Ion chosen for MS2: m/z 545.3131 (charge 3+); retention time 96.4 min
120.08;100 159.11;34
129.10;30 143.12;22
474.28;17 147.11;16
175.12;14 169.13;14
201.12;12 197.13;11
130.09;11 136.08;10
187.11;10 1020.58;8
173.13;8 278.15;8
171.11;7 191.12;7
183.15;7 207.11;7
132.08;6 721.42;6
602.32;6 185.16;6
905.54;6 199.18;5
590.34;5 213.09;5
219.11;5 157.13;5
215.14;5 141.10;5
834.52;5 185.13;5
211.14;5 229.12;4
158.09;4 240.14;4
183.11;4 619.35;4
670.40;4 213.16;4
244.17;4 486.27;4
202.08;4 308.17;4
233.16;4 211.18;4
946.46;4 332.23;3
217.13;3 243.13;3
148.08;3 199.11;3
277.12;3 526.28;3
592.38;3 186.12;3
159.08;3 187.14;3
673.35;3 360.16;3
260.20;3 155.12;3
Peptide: SVISGGLDALEFIGKK
P(correct): 0.99
Elemental formula: C74H124N18O23
Theoretical neutral mass: 1632.9087 Da
Bond coverage: 8 of 15
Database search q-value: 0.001
Protein: Protein FAM114A2 (FAM114A2, Q9NRY5)
Location: 168-183
Measured neutral mass: 1632.917 Da
Residues the ladder does not order: S1-V2, I3-L7, F12-I13, G14-K15
Assignments: 120.08 imm. F; 159.11 a2; 129.10 y1-H2O; 147.11 y1; 130.09 y1-NH3; 187.11 b2; 1020.58 y9; 721.42 y6; 905.54 y8; 834.52 y7; 202.08 internal SGG; 332.23 y3; 592.38 y5

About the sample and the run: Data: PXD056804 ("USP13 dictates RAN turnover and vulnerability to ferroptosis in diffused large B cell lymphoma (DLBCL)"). Sample origin: Homo sapiens. Experimental condition: strain: HEK293T; material: cells; genotype: USP13 overexpression; medium: DMEM with 10% fetal bovine serum; time: 48 h after transfection. Digestion: trypsin. The instrument was Q Exactive, and the fragmentation method was HCD.